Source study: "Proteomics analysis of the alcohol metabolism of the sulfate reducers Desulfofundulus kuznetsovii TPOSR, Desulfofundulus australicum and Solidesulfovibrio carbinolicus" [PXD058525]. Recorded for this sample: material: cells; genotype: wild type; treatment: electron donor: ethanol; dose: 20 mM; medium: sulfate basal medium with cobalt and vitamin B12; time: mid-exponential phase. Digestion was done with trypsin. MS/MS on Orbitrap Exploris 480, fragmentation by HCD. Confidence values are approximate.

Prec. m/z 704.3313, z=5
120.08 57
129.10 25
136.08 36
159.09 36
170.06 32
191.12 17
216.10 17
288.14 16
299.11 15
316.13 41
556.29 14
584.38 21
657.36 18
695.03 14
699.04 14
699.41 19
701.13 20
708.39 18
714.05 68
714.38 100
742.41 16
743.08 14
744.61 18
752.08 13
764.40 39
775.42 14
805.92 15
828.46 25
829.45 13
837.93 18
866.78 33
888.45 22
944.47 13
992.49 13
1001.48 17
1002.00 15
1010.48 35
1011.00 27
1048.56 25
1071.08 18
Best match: WEIDPSHAYNDGIDETM[+15.9949]SIDHTKHSLFGASK
Probability: 0.60
Also possible: none found
Ion assignments:
| m/z | ion |
|---|---|
| 120.08 | immonium F |
| 129.10 | y1-18 |
| 136.08 | immonium Y |
| 159.09 | immonium W |
| 288.14 | a2 |
| 316.13 | b2 |
| 764.40 | y14(2+) |
| 805.92 | y15-64(2+) |
| 828.46 | y8-18 |
| 837.93 | y15(2+) |
| 888.45 | y16(2+) |
| 1001.48 | y18-18(2+) |
| 1010.48 | y18(2+) |